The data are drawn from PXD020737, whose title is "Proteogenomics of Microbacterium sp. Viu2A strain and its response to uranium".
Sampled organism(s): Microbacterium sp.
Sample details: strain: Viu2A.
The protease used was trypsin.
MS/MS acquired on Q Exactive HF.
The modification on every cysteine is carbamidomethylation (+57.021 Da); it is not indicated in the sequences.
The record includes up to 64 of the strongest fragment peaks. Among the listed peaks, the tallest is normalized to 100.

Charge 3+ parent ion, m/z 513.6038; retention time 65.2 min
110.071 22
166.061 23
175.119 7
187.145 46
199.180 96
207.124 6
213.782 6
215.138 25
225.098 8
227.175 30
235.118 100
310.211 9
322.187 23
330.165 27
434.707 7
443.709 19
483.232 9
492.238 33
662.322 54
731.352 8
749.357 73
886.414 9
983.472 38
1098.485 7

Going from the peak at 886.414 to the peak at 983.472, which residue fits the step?
The gap equals 97.058 and corresponds to proline (P), which has a residue mass of 97.053.

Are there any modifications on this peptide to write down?
No, there is none to report.

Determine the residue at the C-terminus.
Arginine (R).

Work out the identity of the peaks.
235.118 (int PH), 199.180 (a2), 749.357 (y6), 662.322 (y5), 187.145 (int LT-28), 983.472 (y8), 492.238 (y8^2+), 227.175 (b2), 330.165 (int TID), 215.138 (int LT), 322.187 (y2), 110.071 (imm(H)), 443.709 (y7^2+), 483.232 (y8-18^2+), 310.211 (b3-18), 886.414 (y7), 731.352 (y6-18), 225.098 (int HS), 175.119 (y1), 434.707 (y7-18^2+), 1098.485 (y9), 207.124 (int PH-28)

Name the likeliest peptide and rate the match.
LLTIDPHSPNEFR
Confidence: 0.99
Alternatives: none close